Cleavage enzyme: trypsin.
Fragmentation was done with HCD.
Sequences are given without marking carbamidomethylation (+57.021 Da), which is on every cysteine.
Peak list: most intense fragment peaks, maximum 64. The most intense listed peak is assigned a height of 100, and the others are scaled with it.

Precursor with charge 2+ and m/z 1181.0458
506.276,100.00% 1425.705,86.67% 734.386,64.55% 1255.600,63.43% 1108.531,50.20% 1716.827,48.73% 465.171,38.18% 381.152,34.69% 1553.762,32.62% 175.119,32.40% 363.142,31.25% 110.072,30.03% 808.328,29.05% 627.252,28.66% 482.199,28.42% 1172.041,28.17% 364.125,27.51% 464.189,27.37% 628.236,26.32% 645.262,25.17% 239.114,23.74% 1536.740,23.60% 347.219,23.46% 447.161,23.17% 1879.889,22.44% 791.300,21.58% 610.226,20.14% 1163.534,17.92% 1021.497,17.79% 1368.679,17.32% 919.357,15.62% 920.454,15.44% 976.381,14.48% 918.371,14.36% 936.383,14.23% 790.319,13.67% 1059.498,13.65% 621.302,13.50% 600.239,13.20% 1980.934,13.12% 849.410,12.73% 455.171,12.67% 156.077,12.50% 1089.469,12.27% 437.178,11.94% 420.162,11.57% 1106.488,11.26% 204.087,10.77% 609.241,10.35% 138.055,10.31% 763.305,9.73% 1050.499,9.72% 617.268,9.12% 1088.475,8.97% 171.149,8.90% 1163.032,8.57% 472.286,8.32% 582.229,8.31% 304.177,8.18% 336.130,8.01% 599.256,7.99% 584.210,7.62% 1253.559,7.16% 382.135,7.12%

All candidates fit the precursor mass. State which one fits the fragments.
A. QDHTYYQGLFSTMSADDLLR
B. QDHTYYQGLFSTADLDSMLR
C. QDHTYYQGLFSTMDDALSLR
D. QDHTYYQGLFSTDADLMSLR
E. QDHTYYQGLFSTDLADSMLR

Option B, QDHTYYQGLFSTADLDSMLR. Matches (b and y ions) = 19 for A, 23 for B, 19 for C, 21 for D and 21 for E.

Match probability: 0.99
Peak identities:
mz,ion
506.276,y(4)
1425.705,y(13)
734.386,y(6)
1255.600,y(11)
1108.531,y(10)
1716.827,y(15)
465.171,b(4)-NH3
381.152,b(3)
1553.762,y(14)
175.119,y(1)
363.142,b(3)-H2O
110.072,H immonium
808.328,b(6)
627.252,b(5)-H2O
482.199,b(4)
1172.041,precursor-H2O²⁺
364.125,b(3)-NH3
464.189,b(4)-H2O
628.236,b(5)-NH3
645.262,b(5)
239.114,int. HT
1536.740,y(14)-NH3
1879.889,y(16)
791.300,b(6)-NH3
1021.497,y(9)
1368.679,y(12)
919.357,b(7)-NH3
920.454,y(8)
976.381,b(8)-NH3
918.371,b(7)-H2O
936.383,b(7)
790.319,b(6)-H2O
1059.498,y(18)²⁺
621.302,y(5)
1980.934,y(17)
849.410,y(7)
1089.469,b(9)-NH3
1106.488,b(9)
1050.499,y(18)-H2O²⁺
617.268,a(5)
1088.475,b(9)-H2O
1253.559,b(10)